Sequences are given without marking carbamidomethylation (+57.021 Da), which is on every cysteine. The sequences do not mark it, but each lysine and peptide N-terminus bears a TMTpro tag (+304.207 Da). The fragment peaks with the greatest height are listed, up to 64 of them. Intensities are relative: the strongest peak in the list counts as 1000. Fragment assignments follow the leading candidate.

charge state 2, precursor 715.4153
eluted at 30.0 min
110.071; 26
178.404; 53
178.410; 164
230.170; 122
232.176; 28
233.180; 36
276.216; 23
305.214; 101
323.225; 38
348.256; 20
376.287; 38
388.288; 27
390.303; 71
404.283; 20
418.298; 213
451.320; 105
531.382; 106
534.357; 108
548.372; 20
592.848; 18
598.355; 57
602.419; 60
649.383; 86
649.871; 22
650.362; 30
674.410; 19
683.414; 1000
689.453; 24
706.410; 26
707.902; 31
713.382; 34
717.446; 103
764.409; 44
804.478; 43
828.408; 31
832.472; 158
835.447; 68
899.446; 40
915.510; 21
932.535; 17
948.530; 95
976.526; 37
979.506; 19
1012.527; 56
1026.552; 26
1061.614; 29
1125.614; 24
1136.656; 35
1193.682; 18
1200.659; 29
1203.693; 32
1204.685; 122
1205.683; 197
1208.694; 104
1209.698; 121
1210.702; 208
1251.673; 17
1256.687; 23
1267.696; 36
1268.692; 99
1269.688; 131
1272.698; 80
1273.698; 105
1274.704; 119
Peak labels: y1 451.320 | y2 598.355 | y3 713.382 | y4 828.408 | y5 899.446 | y6 1012.527 | b1 418.298 | b2 531.382 | b3 602.419 | b4 717.446 | b5 832.472 | b6 979.506 | y2-64 534.357 | y3-64 649.383 | y4-64 764.409 | y5-64 835.447 | y6-64 948.530 | b6-64 915.510 | a1 390.303 | a4 689.453 | a5 804.478 | parent-64^2 683.414 | parent-18^2 706.410 | tag ion 305.214
Matches:
1. LLADDM(+15.99)K (confidence 99%)
Mods: oxidation on M6
Elemental formula: C50[13C]14H110N10[15N]4O19S
Monoisotopic mass: 1428.8143 Da
Mass error: +1.2 ppm
Explained intensity: 53%
Bonds covered: 6 of 6
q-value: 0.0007
Organism: Homo sapiens
Precursor neutral mass: 1428.816 Da
Stretches of unproven order: none

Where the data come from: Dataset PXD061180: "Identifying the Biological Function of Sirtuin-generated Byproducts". This sample is of Homo sapiens origin. Sample conditions: strain: HCT116; material: cell lysate; extract: soluble fraction after 48-58 °C heat gradient; multiplexed treatments: water control, O-acetyl-ADP-ribose, ADP-ribose, nicotinamide, NAD, AMP (1 mM each). Proteins were proteolysed with trypsin. Mass spectrometer Orbitrap Fusion Lumos, fragmentation HCD.